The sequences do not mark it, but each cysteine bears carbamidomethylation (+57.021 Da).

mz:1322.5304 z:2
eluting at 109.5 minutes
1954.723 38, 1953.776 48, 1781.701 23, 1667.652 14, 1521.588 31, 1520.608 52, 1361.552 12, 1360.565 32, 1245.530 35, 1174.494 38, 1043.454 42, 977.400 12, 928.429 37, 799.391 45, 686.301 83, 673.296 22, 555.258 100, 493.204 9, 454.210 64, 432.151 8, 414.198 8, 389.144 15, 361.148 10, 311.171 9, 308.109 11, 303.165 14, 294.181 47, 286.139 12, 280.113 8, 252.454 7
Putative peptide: LGDQGGYGDNFCDAMDELMTCFK
Conf.: 0.99
PTMs: only the fixed ones
Elemental formula: C110H162N28O40S4
Share of listed intensity explained: 83%
Protein match: Flavodoxin-like domain-containing protein (PANT1444_LOCUS19329, A0A6T7TZC0)
Location: 122-144
Measured neutral mass: 2643.046 Da
Termini: one end was not made by the enzyme
Order taken from the database: L1-D3, G5-Y7, G8-D9, F22-K23
Fragment annotation: {"280.113": "FC-CO internal", "286.139": "b3", "294.181": "y2", "308.109": "FC internal", "414.198": "b4", "454.210": "y3", "555.258": "y4", "673.296": "b7-H2O", "686.301": "y5", "799.391": "y6", "928.429": "y7", "977.400": "b10", "1043.454": "y8", "1174.494": "y9", "1245.530": "y10", "1360.565": "y11", "1520.608": "y12", "1667.652": "y13", "1781.701": "y14", "1953.776": "y16"}

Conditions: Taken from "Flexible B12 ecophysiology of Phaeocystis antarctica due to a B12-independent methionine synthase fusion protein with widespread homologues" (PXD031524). The sample analysed here came from Phaeocystis antarctica. Peptides were produced with trypsin as the protease. Recorded on Q Exactive.